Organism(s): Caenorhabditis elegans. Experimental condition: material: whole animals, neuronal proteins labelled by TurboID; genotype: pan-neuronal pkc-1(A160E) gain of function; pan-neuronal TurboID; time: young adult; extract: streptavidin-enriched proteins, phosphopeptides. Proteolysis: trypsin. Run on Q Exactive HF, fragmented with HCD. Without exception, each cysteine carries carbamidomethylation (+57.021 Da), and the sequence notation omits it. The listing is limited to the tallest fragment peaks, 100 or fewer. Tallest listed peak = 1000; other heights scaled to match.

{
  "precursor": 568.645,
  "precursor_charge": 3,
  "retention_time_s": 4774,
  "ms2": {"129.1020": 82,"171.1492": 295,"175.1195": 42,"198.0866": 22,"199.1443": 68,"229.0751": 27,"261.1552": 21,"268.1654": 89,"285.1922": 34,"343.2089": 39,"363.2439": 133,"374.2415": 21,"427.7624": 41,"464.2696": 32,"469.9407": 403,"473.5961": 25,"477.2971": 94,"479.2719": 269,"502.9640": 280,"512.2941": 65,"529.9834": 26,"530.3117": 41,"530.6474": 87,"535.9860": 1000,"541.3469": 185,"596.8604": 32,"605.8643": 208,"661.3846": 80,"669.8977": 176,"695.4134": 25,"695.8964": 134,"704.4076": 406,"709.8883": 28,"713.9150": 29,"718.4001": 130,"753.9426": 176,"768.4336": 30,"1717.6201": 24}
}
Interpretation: VVS[+79.9663]QEKVEILRPAR
Posterior probability: 99%
Calculated monoisotopic mass: 1702.9131 Da | Matched intensity: 63% | Protein: Mannosyl-oligosaccharide 1,2-alpha-mannosidase mans-2 (mans-2, Q18788) | Position in protein: 77-90
Fragment annotation: {"535.9860": "precursor-H3PO4+++", "704.4076": "y12-H3PO4++", "171.1492": "a2", "605.8643": "y10++", "541.3469": "y9++", "753.9426": "y13-H3PO4++", "669.8977": "y11++", "363.2439": "y6++", "477.2971": "y8++", "268.1654": "b3-H3PO4", "661.3846": "y11-NH3++", "199.1443": "b2", "175.1195": "y1", "427.7624": "y7++", "343.2089": "y3", "596.8604": "y10-H2O++"}